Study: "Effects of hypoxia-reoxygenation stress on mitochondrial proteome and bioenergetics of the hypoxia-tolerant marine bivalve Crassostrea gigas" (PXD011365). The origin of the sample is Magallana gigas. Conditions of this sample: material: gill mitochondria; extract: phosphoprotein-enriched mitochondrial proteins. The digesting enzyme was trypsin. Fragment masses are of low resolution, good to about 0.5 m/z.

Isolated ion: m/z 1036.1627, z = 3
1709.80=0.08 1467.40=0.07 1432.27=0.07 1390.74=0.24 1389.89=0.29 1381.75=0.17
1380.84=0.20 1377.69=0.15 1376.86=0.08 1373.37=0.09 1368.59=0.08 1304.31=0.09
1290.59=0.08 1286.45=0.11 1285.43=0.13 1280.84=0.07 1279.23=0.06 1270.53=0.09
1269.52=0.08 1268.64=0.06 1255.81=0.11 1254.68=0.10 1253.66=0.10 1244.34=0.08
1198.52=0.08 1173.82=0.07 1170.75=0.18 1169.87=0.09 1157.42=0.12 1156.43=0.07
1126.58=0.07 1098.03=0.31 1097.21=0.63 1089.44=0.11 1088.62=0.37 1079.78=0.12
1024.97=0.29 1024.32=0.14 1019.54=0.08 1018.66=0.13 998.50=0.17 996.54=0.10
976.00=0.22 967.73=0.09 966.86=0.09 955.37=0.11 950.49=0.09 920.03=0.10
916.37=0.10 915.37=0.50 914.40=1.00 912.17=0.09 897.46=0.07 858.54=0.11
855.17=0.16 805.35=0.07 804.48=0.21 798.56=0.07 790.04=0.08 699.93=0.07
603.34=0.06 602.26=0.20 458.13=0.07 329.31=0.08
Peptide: LLQENGLSMEHLDDILENQPSQGSEPGR [0.65] or LLQENGISMEHLDDILENQPSQGSEPGR [0.25]
Peak annotations, taking the likeliest candidate:
1709.80=0.08 [n/a] 1467.40=0.07 [n/a] 1432.27=0.07 [n/a] 1390.74=0.24 [n/a] 1389.89=0.29 [b25++] 1381.75=0.17 [n/a]
1380.84=0.20 [n/a] 1377.69=0.15 [n/a] 1376.86=0.08 [y25++] 1373.37=0.09 [n/a] 1368.59=0.08 [n/a] 1304.31=0.09 [n/a]
1290.59=0.08 [n/a] 1286.45=0.11 [y12 isotope] 1285.43=0.13 [y12] 1280.84=0.07 [n/a] 1279.23=0.06 [n/a] 1270.53=0.09 [n/a]
1269.52=0.08 [n/a] 1268.64=0.06 [y12-NH3] 1255.81=0.11 [n/a] 1254.68=0.10 [n/a] 1253.66=0.10 [n/a] 1244.34=0.08 [n/a]
1198.52=0.08 [n/a] 1173.82=0.07 [n/a] 1170.75=0.18 [n/a] 1169.87=0.09 [y21++] 1157.42=0.12 [n/a] 1156.43=0.07 [y11]
1126.58=0.07 [y20++] 1098.03=0.31 [n/a] 1097.21=0.63 [b19++] 1089.44=0.11 [n/a] 1088.62=0.37 [n/a] 1079.78=0.12 [n/a]
1024.97=0.29 [n/a] 1024.32=0.14 [n/a] 1019.54=0.08 [n/a] 1018.66=0.13 [n/a] 998.50=0.17 [y27+++] 996.54=0.10 [y18++]
976.00=0.22 [b17++] 967.73=0.09 [n/a] 966.86=0.09 [b17-H2O++] 955.37=0.11 [n/a] 950.49=0.09 [n/a] 920.03=0.10 [n/a]
916.37=0.10 [n/a] 915.37=0.50 [y9 isotope] 914.40=1.00 [y9] 912.17=0.09 [n/a] 897.46=0.07 [y9-NH3] 858.54=0.11 [n/a]
855.17=0.16 [b15++ or b8] 805.35=0.07 [n/a] 804.48=0.21 [n/a] 798.56=0.07 [b14++] 790.04=0.08 [n/a] 699.93=0.07 [y13++]
603.34=0.06 [y6 isotope] 602.26=0.20 [y6] 458.13=0.07 [y4] 329.31=0.08 [y3]